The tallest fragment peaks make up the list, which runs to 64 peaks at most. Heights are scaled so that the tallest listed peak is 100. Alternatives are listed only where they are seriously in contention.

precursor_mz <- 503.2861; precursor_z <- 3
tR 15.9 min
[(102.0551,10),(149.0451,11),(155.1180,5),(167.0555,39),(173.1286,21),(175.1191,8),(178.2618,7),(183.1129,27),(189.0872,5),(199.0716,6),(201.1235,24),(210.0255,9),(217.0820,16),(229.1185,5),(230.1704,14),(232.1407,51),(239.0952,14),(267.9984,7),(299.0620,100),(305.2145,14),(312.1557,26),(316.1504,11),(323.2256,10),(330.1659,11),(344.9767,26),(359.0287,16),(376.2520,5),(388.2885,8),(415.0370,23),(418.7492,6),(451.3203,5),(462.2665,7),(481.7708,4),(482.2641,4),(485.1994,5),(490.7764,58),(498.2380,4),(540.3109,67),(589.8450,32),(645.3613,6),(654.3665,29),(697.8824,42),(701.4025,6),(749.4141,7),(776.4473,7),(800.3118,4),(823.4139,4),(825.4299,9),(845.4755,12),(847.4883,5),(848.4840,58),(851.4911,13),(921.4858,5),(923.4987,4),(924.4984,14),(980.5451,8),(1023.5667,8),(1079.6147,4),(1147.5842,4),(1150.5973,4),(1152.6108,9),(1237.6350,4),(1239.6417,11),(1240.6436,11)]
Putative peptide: LSEVVGSGK[TMTpro]DGR
Confidence: firm, 99%
Close rivals: n/a
Chemical formula: C57[13C]7H111N17[15N]2O22; Calculated mass: 1506.8327 Da; Error: +2.5 ppm; Share of listed intensity explained: 50%; Bond coverage: 9 of 11; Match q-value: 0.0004; From protein: Lipoamide acyltransferase component of branched-chain alpha-keto acid dehydrogenase complex, mitochondrial (Dbt, P53395); Organism: Mus musculus
Peak labels:
[(102.0551,10) (E immonium),(149.0451,11) (n/a),(155.1180,5) (n/a),(167.0555,39) (n/a),(173.1286,21) (a2),(175.1191,8) (y1),(178.2618,7) (n/a),(183.1129,27) (b2-H2O),(189.0872,5) (int. SE-CO),(199.0716,6) (int. SE-H2O),(201.1235,24) (b2),(210.0255,9) (n/a),(217.0820,16) (int. SE),(229.1185,5) (int. EV),(230.1704,14) (n/a),(232.1407,51) (y2),(239.0952,14) (n/a),(267.9984,7) (n/a),(299.0620,100) (n/a),(305.2145,14) (tag ion),(312.1557,26) (b3-H2O),(316.1504,11) (int. SEV),(323.2256,10) (n/a),(330.1659,11) (b3),(344.9767,26) (n/a),(359.0287,16) (n/a),(376.2520,5) (n/a),(388.2885,8) (n/a),(415.0370,23) (n/a),(418.7492,6) (y5 2+),(451.3203,5) (n/a),(462.2665,7) (y6 2+),(481.7708,4) (y7-H2O 2+),(482.2641,4) (y7-NH3 2+),(485.1994,5) (n/a),(490.7764,58) (y7 2+),(498.2380,4) (n/a),(540.3109,67) (y8 2+),(589.8450,32) (y9 2+),(645.3613,6) (y10-H2O 2+),(654.3665,29) (y10 2+),(697.8824,42) (y11 2+),(701.4025,6) (n/a),(749.4141,7) (n/a),(776.4473,7) (n/a),(800.3118,4) (n/a),(823.4139,4) (n/a),(825.4299,9) (n/a),(845.4755,12) (n/a),(847.4883,5) (n/a),(848.4840,58) (n/a),(851.4911,13) (n/a),(921.4858,5) (n/a),(923.4987,4) (n/a),(924.4984,14) (n/a),(980.5451,8) (y7),(1023.5667,8) (n/a),(1079.6147,4) (y8),(1147.5842,4) (n/a),(1150.5973,4) (n/a),(1152.6108,9) (n/a),(1237.6350,4) (n/a),(1239.6417,11) (n/a),(1240.6436,11) (n/a)]

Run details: The sample was prepared from Mus musculus. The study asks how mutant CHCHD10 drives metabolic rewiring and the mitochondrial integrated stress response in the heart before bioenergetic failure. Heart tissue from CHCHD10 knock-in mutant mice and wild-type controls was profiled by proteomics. Conditions of this sample: material: heart. Proteins were digested with trypsin. MS2 spectra: HCD, acquired on Orbitrap Fusion Lumos.